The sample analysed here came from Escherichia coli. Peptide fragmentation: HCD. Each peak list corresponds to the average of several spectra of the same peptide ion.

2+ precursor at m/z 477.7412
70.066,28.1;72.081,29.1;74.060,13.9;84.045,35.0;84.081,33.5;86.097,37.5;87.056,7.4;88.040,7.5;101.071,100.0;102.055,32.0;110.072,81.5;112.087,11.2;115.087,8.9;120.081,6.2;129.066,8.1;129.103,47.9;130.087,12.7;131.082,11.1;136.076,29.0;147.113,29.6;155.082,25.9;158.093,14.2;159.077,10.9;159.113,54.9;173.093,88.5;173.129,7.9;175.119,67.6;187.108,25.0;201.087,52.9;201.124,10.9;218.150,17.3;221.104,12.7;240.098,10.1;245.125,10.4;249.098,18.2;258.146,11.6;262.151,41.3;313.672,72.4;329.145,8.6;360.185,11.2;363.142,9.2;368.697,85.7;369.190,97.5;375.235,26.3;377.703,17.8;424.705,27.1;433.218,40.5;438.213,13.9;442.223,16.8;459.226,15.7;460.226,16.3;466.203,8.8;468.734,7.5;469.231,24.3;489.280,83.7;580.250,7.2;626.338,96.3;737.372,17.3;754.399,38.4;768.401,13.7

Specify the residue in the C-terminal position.
Arginine (R).

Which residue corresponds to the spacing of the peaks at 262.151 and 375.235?
The gap equals 113.084 and corresponds to leucine or isoleucine (L/I), which has a residue mass of 113.084.

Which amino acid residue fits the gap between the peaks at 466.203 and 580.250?
With a residue mass of 114.043, asparagine (N) matches the gap of 114.047.

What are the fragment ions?
84.045 [immonium E-H2O], 86.097 [immonium L/I], 87.056 [immonium N], 101.071 [immonium Q], 102.055 [immonium E], 110.072 [immonium H], 112.087 [immonium R-NH3], 158.093 [y1-NH3], 173.093 [a2], 173.129 [int(IS-CO)], 175.119 [y1], 201.087 [b2], 201.124 [int(IS)], 245.125 [y2-NH3], 262.151 [y2], 313.672 [y5^2], 329.145 [b3], 368.697 [y6-H2O^2], 369.190 [y6-NH3^2], 375.235 [y3], 377.703 [y6^2], 433.218 [y7-H2O^2], 438.213 [a4], 442.223 [y7^2], 466.203 [b4], 468.734 [parent-H2O^2], 469.231 [parent-NH3^2], 489.280 [y4], 580.250 [b5], 626.338 [y5], 737.372 [y6-NH3], 754.399 [y6]

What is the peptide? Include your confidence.
AEQHNISR
ID confidence: 99%

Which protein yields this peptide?
ECA polysaccharide chain length modulation protein (wzzE, P0AG00), residues 234 to 241.